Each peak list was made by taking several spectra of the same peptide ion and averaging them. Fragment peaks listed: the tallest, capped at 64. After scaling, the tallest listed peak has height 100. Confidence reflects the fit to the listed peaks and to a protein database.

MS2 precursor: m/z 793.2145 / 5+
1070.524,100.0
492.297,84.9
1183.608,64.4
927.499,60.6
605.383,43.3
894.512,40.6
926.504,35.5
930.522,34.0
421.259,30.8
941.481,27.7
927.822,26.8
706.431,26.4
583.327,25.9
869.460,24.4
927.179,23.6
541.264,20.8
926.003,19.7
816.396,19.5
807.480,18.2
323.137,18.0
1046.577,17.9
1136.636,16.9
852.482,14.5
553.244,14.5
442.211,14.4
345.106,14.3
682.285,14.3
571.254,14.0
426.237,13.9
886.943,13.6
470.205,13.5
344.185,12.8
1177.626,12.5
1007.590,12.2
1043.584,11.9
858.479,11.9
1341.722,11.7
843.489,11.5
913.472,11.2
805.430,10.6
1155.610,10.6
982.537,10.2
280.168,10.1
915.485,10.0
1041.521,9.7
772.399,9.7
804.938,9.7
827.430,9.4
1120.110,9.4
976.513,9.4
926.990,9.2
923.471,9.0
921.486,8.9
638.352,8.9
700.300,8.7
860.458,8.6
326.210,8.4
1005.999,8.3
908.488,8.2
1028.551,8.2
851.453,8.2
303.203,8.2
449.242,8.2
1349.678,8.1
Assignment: Q(-17.03)PNFTEKLELPSLQDFGALLEEQSKEISTTIAFVR
How sure: near certain, 99%
Modified residues: cyclisation to pyroglutamate on Q1; Elemental formula: C179H281N43O58; Calculated monoisotopic mass: 3961.0361 Da; Bonds covered: 22 of 34; Source protein: Pyruvate dehydrogenase E1 component (aceE, P0AFG8); Position in protein: 467-501; Residues the ladder does not order: Q1-N3, K7-L8, S12-D15, G17-A18, E21-S24, F33-R35
Matched peaks:
- b3, 323.137
- y3, 421.259
- PSLQ internal, 426.237
- a4, 442.211
- b4, 470.205
- y4, 492.297
- PSLQD internal, 541.264
- b5-H2O, 553.244
- b5, 571.254
- y5, 605.383
- b6-H2O, 682.285
- b6, 700.300
- y6, 706.431
- y7, 807.480
- y15-H2O^2, 860.458
- y15^2, 869.460
- y8, 894.512
- b8-H2O, 923.471
- y16^2, 926.003
- y16^2 iso1, 926.504
- b8, 941.481
- y17^2, 982.537
- y9, 1007.590
- y19^2, 1046.577
- b9, 1070.524
- y20^2, 1120.110
- y10, 1136.636
- a10, 1155.610
- b10, 1183.608
- y24^2, 1341.722
- b24^2, 1349.678

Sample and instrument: Species sampled: Escherichia coli. Precursor fragmentation: HCD.